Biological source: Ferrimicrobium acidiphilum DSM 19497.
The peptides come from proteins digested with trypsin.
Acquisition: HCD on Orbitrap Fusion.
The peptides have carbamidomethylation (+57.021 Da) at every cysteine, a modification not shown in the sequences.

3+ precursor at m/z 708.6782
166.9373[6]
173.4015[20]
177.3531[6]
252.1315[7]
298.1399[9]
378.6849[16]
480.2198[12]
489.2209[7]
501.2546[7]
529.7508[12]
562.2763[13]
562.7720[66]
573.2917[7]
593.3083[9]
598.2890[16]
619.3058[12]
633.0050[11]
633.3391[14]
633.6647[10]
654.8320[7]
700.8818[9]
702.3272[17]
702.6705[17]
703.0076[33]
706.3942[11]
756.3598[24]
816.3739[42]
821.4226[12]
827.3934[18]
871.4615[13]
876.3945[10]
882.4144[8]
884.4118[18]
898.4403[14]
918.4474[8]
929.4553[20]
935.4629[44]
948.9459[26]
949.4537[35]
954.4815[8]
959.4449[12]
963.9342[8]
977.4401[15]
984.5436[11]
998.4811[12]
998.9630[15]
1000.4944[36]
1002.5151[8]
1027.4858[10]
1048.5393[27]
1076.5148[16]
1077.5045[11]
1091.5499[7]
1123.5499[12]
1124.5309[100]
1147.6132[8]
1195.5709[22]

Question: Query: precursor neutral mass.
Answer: 2123.013 Da, the result of (m/z minus 1.00728) times 3.

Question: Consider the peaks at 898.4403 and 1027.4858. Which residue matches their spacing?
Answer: The difference is 129.0455, which corresponds to glutamine (Q) with deamidation, residue mass 129.0426.

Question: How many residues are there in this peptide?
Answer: Length: 19 residues.

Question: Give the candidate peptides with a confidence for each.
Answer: KVESEENIAPQ[+0.9840]AAHEEVSR [99%]

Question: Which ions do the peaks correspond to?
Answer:
APQ[+0.9840] internal	298.14
y6++	378.68
y10++	562.77
b5+	573.29
y11++	598.29
y5+	619.31
y12++	654.83
b6+	702.33
prec-H2O+++	702.67
prec-NH3+++	703.01
y6+	756.36
b7+	816.37
y7+	827.39
b16++	882.41
y16++	884.41
y8+	898.44
b8+	929.46
y17++	948.95
y17++ isotope	949.45
y18++	998.48
b9+	1000.49
y9+	1027.49
y10+	1124.53
y11+	1195.57

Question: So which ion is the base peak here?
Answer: The peak at m/z 1124.5309 comes from y10+, that is, the last 10 residues (PQAAHEEVSR), charge 1+.

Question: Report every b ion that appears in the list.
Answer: b5, b6, b7, b8, b9 and b16.

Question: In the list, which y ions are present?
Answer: y5, y6, y7, y8, y9, y10, y11, y12, y16, y17 and y18.

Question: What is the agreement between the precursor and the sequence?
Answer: Calc. m/z 708.6783, error -0.2 ppm.